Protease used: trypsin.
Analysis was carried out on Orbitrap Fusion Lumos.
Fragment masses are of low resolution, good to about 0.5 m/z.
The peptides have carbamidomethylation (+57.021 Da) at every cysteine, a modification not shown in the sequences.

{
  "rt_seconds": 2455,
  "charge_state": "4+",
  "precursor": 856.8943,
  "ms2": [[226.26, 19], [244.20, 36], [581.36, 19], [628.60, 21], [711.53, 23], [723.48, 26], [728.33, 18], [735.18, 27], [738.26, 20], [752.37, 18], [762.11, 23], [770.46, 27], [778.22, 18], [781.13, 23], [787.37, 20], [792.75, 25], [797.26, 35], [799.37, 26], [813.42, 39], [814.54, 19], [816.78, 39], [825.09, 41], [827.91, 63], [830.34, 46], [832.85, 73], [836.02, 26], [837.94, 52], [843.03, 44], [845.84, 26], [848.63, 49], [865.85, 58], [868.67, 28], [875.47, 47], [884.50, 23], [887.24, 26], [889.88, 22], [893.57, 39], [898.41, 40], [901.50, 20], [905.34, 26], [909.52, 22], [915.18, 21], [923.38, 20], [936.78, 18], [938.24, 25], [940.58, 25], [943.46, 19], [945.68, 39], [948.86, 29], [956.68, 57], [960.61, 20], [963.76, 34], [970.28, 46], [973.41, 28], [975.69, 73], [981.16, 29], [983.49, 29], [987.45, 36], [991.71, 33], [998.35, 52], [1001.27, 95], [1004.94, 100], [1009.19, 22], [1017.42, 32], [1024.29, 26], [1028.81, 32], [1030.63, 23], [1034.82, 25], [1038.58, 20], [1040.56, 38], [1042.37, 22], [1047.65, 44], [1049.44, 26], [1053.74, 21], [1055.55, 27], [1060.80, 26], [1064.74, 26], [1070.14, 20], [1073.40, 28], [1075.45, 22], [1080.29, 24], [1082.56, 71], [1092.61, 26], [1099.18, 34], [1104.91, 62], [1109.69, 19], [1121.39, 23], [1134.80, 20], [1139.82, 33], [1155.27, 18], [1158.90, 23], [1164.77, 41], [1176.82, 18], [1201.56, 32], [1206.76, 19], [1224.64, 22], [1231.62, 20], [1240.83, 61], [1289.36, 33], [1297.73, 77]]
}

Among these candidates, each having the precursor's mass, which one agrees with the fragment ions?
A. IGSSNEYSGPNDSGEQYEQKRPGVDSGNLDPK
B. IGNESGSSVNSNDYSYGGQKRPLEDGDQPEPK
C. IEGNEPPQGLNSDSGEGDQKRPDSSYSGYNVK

B, peptide IGNESGSSVNSNDYSYGGQKRPLEDGDQPEPK.

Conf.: firm, 99%
Interpreted peaks:
- 244.20: y2
- 752.37: y7-H2O
- 770.46: y7
- 837.94: b16(2+)
- 956.68: y26(3+)
- 975.69: y27(3+)
- 1001.27: y18(2+)
- 1047.65: y29(3+)
- 1082.56: y19(2+)
- 1224.64: y11
- 1240.83: y22(2+)
- 1297.73: y23(2+)